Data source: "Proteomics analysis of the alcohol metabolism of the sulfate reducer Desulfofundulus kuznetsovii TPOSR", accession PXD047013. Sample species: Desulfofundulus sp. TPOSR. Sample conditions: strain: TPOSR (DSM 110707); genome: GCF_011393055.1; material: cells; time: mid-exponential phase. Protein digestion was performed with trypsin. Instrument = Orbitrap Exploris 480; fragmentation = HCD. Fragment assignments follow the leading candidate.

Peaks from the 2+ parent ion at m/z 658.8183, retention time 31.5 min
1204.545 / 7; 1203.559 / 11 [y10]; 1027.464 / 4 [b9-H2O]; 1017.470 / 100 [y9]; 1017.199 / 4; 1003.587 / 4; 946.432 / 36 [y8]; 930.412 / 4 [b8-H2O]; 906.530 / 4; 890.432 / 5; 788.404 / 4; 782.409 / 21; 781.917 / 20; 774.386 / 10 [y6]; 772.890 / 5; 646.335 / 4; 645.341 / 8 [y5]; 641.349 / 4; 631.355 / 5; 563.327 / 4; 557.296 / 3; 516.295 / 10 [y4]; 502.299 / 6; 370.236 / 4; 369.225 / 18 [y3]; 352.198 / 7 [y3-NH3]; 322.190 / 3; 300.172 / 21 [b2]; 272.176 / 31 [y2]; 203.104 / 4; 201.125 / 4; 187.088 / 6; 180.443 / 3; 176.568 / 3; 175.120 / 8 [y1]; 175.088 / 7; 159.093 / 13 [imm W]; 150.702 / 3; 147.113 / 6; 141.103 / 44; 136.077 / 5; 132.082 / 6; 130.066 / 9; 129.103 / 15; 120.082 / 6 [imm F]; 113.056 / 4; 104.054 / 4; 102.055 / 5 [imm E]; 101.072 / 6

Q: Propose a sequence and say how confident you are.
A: IWAGDEEFPPR (confident)

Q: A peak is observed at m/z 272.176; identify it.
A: The peak at m/z 272.176 comes from y2, that is, the last 2 residues (PR), charge 1+.